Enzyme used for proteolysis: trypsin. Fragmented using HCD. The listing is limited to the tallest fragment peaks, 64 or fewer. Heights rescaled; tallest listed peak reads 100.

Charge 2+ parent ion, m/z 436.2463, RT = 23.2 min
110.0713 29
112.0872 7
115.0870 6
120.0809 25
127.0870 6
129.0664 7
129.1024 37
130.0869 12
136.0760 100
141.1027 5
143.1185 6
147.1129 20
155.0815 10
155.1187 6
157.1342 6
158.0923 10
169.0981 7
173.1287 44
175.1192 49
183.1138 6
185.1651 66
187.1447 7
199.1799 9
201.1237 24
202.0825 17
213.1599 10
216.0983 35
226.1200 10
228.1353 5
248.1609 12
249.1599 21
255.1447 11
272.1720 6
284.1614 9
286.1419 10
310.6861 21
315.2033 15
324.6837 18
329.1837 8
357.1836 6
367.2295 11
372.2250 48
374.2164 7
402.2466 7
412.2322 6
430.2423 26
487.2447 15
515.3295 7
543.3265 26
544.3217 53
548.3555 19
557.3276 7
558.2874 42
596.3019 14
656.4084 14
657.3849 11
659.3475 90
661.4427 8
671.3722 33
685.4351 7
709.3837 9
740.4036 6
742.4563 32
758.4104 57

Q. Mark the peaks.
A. 147.1129 -> y1 +K | 315.2033 -> y3 +PA | 372.2250 -> y4 +G | 558.2874 -> y6 +AD | 671.3722 -> y7 +I | 758.4104 -> y8 +S | 201.1237 -> b2 +LS | 129.1024 -> y1-18 | 130.0869 -> y1-17 | 183.1138 -> b2-18 | 173.1287 -> a2 | 226.1200 -> int GPA

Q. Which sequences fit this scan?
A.
1) LSIADGPAK (confident, 99%)

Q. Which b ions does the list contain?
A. b2.

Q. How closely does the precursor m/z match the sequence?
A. Error -3.5 ppm vs. calculated m/z 436.2478.

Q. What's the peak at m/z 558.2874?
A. It is y6 at m/z 558.2874: the last 6 residues (ADGPAK), charge 1+.